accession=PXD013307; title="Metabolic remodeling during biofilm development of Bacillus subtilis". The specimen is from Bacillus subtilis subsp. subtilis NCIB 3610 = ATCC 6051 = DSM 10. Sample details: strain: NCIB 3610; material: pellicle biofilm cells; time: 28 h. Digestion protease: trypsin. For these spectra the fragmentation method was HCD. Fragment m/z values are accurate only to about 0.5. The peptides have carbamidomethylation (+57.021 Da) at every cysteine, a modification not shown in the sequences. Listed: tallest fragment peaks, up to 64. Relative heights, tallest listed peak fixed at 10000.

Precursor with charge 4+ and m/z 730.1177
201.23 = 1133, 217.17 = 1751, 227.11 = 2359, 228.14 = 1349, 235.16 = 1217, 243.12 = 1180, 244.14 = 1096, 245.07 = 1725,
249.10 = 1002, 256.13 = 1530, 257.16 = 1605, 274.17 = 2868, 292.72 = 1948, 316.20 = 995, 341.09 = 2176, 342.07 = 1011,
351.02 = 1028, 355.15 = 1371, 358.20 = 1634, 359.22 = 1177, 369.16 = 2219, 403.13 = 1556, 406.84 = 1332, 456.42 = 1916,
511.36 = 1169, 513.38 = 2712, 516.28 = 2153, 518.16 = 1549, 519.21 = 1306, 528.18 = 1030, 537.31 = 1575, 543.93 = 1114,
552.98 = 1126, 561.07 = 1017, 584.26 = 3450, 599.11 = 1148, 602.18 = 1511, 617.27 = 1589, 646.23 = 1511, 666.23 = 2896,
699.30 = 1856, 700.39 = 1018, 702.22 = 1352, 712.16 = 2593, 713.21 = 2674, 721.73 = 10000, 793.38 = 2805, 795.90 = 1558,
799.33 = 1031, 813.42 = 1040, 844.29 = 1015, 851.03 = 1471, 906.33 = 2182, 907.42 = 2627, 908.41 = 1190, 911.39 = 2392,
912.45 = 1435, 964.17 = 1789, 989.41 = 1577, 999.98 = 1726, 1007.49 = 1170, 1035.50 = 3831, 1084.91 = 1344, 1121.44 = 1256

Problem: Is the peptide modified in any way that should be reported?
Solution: Yes, as follows: oxidation on M5.

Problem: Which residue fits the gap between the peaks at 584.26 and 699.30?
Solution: The gap equals 115.04 and corresponds to aspartate (D), which has a residue mass of 115.03.

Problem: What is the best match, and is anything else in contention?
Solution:
#1 EGSIM[Oxidation]SEVAAIISEHCLFDLDAPIKR [very high]

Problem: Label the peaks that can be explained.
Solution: b(3)-18 at 256.13, b(3) at 274.17, b(4)-18 at 369.16, y(4) at 513.38, y(5) at 584.26, y(6) at 699.30, y(6) 13C at 700.39, y(14)^2+ at 851.03, y(15)^2+ at 907.42, y(16)^2+ at 964.17, y(18)^2+ at 1035.50, y(19)^2+ at 1084.91

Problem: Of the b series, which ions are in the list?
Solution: b3.

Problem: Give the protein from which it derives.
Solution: 2-oxoisovalerate dehydrogenase subunit beta (bfmBAB, P37941), residues 266 to 291.